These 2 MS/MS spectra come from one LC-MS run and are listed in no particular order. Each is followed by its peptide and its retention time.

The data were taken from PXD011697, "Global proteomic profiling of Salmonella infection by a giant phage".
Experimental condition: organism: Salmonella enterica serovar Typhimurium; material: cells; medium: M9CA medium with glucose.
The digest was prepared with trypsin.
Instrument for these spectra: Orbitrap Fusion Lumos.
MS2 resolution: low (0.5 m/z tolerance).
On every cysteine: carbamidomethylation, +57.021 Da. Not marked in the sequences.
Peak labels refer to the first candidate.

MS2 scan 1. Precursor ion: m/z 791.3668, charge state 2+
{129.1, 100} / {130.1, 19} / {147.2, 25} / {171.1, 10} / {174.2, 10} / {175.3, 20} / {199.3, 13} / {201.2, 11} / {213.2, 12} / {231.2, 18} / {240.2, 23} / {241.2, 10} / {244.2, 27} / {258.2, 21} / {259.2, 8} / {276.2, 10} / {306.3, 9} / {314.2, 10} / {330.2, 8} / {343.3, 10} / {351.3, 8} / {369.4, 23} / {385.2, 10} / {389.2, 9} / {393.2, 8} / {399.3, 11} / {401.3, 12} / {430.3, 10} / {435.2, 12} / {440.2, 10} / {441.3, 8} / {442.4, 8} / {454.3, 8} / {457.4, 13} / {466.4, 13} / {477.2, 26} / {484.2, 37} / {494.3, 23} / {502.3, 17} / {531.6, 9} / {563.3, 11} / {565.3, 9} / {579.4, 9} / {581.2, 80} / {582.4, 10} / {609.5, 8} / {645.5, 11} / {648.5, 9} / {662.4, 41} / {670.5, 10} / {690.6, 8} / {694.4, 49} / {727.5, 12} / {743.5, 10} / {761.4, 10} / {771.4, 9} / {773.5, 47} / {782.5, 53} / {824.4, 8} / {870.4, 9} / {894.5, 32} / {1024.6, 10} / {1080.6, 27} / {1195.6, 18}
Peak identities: y1 +K = 147.2, y2 +E = 276.2, y3 +W(+31.99) = 494.3, y4 +S = 581.2, y5 +I = 694.4, y7 +TV = 894.5, y9 +GE = 1080.6, y10 +D = 1195.6, y11++ +K = 662.4, b4 = 502.3, y1-H2O = 129.1, y2-H2O = 258.2, y3-NH3 = 477.2, y4-H2O = 563.3, b4-H2O = 484.2, b7-H2O = 771.4, b8-H2O = 870.4, a2 = 231.2, a7 = 761.4, precursor-H2O++ = 782.5, y4 isotope = 582.4
Best hit: EEKDGETVISW(+31.99)EK
Match confidence: 0.90
tR = 48.4 min

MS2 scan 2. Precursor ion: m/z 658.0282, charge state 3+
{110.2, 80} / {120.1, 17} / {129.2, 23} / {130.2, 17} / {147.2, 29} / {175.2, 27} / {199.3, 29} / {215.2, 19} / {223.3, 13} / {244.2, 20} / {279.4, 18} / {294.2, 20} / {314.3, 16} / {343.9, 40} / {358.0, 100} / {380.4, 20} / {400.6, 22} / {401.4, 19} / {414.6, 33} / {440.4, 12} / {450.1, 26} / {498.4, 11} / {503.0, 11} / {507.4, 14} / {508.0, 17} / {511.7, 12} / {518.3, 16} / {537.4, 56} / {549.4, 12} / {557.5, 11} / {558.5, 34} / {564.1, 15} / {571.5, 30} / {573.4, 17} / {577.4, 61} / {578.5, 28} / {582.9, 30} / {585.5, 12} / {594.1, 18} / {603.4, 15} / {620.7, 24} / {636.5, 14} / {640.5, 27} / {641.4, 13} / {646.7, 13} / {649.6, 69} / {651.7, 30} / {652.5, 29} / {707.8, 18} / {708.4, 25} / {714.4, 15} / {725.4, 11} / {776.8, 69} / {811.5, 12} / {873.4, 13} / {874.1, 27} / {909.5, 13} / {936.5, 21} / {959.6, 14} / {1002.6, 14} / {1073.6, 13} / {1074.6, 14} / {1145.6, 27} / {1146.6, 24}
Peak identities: y1 +R = 175.2, y5 = 603.4, y8 +EQV = 959.6, y9 +D = 1074.6, y10 +A = 1145.6, y10++ = 573.4, b4 = 440.4, b5 +H = 577.4, b6 +H = 714.4, b6++ = 358.0, b7++ +I = 414.6, b8++ +A = 450.1, b9++ +D = 507.4, b10++ +E = 571.5, a1 = 129.2, a5 = 549.4, b9-H2O++ or y4-H2O = 498.4, immonium H = 110.2, b5 isotope = 578.5, y10 isotope = 1146.6
Best hit: RLIGHHIADEQVSDILR
Match confidence: 0.99
tR = 62.1 min